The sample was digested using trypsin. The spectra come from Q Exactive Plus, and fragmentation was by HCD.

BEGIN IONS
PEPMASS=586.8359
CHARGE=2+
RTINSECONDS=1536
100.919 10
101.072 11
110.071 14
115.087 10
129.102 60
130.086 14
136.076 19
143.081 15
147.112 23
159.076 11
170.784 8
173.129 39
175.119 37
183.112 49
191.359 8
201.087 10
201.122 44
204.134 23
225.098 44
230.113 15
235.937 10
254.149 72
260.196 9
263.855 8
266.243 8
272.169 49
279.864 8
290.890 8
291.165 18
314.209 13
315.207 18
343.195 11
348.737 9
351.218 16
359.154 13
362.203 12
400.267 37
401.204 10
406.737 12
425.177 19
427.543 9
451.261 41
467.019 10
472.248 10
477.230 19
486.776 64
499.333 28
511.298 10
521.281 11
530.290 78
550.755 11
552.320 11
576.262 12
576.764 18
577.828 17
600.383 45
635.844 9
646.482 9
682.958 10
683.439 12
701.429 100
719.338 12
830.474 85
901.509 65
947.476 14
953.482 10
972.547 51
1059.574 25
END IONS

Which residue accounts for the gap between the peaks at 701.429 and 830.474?
Here the gap is 129.045, a match for glutamate (E) with its residue mass of 129.043.

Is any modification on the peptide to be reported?
No.

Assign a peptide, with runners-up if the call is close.
  LSAAETTVKPR - 0.99

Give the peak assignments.
175.119 [y1], 272.169 [y2], 400.267 [y3], 499.333 [y4], 600.383 [y5], 701.429 [y6], 351.218 [y6 2+], 830.474 [y7], 972.547 [y9], 486.776 [y9 2+], 1059.574 [y10], 530.290 [y10 2+], 201.122 [b2], 343.195 [b4], 472.248 [b5], 901.509 [b9], 451.261 [b9 2+], 406.737 [y7-H2O 2+], 521.281 [y10-H2O 2+], 183.112 [b2-H2O], 254.149 [b3-H2O], 173.129 [a2], 577.828 [parent-H2O 2+], 115.087 [internal AA-CO], 143.081 [internal AA], 159.076 [internal SA], 201.087 [internal AE], 230.113 [internal SAA], 359.154 [internal SAAE]

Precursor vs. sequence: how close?
Against the calculated m/z of 586.8353, the error is +1.0 ppm.

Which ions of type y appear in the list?
y1, y2, y3, y4, y5, y6, y7, y9 and y10.